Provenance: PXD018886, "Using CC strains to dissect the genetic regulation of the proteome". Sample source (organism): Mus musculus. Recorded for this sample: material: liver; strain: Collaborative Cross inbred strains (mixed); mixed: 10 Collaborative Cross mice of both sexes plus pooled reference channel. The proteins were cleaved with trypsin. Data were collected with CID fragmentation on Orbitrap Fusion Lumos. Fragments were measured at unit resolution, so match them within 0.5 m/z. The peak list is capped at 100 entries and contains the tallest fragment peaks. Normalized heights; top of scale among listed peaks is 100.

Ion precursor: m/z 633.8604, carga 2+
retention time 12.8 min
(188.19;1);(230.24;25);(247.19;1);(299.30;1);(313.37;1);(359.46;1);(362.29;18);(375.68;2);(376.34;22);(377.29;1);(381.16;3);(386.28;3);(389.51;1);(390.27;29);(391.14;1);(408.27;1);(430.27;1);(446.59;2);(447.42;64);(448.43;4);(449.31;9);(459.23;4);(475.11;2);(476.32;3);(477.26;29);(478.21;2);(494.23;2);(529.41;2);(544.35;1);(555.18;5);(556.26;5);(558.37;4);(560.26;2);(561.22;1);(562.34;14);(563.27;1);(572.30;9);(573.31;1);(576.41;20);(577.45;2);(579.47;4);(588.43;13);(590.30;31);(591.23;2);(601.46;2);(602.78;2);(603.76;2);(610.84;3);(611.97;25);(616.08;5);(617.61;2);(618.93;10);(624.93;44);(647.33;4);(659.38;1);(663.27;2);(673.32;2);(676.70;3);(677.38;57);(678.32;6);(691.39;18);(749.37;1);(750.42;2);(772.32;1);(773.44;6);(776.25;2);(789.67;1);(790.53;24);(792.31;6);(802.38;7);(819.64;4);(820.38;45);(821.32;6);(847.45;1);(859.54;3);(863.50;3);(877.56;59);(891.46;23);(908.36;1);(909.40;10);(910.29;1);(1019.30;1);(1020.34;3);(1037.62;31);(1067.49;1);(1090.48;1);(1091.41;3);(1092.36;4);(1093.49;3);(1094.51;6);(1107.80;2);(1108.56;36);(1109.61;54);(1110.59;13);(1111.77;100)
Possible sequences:
1) [TMT6plex]-C[Carbamidomethyl]SITEAK[TMT6plex] - confident, 99%
PTMs: a TMT 6/10/11-plex tag on the N-terminus, carbamidomethylation on C1 and a TMT 6/10/11-plex tag on K7
Chemical formula: C48[13C]8H97N11[15N]2O17S
Calculated monoisotopic mass: 1265.7055 Da
Precursor error: +0.6 ppm
Explained intensity: 57%
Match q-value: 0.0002
Order not shown by the fragments: none
Assigned peaks:
447.42 → y2+
877.56 → y6+
677.38 → y4+
820.38 → b5+
624.93 → precursor-H2O++
590.30 → b3+
390.27 → b1+
477.26 → b2+
790.53 → y5+
891.46 → b6+
376.34 → y1+
576.41 → y3+
362.29 → a1+
691.39 → b4+
562.34 → a3+
572.30 → b3-H2O+
449.31 → a2+
802.38 → b5-H2O+
773.44 → y5-NH3+
678.32 → y4+ 13C
821.32 → b5+ 13C
459.23 → b2-H2O+
558.37 → y3-H2O+
448.43 → y2+ 13C
859.54 → y6-H2O+
863.50 → a6+
673.32 → b4-H2O+
478.21 → b2+ 13C
591.23 → b3+ 13C
577.45 → y3+ 13C
391.14 → b1+ 13C
377.29 → y1+ 13C
573.31 → b3-H2O+ 13C